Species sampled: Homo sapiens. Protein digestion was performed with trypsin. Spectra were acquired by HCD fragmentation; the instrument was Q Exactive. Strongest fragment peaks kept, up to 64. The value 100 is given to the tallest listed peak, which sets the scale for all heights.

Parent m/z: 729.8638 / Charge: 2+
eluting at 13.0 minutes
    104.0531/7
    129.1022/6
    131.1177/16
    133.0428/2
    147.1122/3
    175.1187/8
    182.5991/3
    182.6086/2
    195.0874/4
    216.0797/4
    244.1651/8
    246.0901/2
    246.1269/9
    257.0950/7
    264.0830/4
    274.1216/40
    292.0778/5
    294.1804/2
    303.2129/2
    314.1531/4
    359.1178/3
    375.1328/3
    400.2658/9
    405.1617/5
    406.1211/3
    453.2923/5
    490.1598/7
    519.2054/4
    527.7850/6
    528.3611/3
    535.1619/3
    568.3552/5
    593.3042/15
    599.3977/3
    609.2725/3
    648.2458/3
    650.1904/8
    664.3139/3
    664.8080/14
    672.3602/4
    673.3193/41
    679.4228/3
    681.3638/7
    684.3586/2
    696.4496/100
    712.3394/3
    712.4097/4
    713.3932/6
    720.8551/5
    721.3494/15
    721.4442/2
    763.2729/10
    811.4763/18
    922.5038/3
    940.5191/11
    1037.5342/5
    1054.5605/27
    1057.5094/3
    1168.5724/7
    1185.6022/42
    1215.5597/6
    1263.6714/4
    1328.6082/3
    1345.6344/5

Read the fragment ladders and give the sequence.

Precursor m/z = 729.8638, charge = 2+, neutral mass = 1457.713 Da.

y ions in order from the C-terminus, measured from water plus a proton (19.018):
y1 147.1122: +128.0944 = K
y2 244.1651: +97.0529 = P
y3 400.2658: +156.1007 = R
y4 528.3611: +128.0953 = K
y5 599.3977: +71.0366 = A
y6 696.4496: +97.0519 = P
y7 811.4763: +115.0267 = D
y8 940.5191: +129.0428 = E
y9 1054.5605: +114.0414 = N
y10 1185.6022: +131.0417 = M
y11 1345.6344: +160.0322 = C(+57.02)
The last y ion falls 113.09 short of MH+, which corresponds to L/I

b ions in order from the N-terminus, measured from a proton (1.007):
b2 274.1216: +273.1143 = a gap consistent with C(+57.02) + L/I, or S + W
b3 405.1617: +131.0401 = M
b4 519.2054: +114.0437 = N
b5 648.2458: +129.0404 = E
b6 763.2729: +115.0271 = D
b? 1215.5597: +452.2868 = a gap, not read here
Between the last b ion and the whole peptide (MH+ - H2O): 225.15 = a gap consistent with K + P

We match the spectrum to IC(+57.02)MNEDPAKRPK, calculated mass 1457.712 Da. Caveat: nothing in these steps tells L from I.

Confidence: 0.99
Interpreted peaks:
- immonium M, 104.0531
- y1-H2O, 129.1022
- immonium C(cam), 133.0428
- y1, 147.1122
- y2, 244.1651
- internal MN, 246.0901
- a2, 246.1269
- internal C(+57.02)M-CO, 264.0830
- b2, 274.1216
- internal C(+57.02)M, 292.0778
- internal NED, 359.1178
- internal MNE, 375.1328
- y3, 400.2658
- b3, 405.1617
- internal C(+57.02)MN, 406.1211
- internal PAKR, 453.2923
- internal MNED, 490.1598
- b4, 519.2054
- y9^2, 527.7850
- y4, 528.3611
- internal C(+57.02)MNE, 535.1619
- y10^2, 593.3042
- y5, 599.3977
- b5, 648.2458
- y11-H2O^2, 664.3139
- y11-NH3^2, 664.8080
- y11^2, 673.3193
- y6-NH3, 679.4228
- y6, 696.4496
- precursor-H2O^2, 720.8551
- precursor-NH3^2, 721.3494
- b6, 763.2729
- y7, 811.4763
- y8-H2O, 922.5038
- y8, 940.5191
- y9-NH3, 1037.5342
- y9, 1054.5605
- y10-NH3, 1168.5724
- y10, 1185.6022
- b10, 1215.5597
- y11-NH3, 1328.6082
- y11, 1345.6344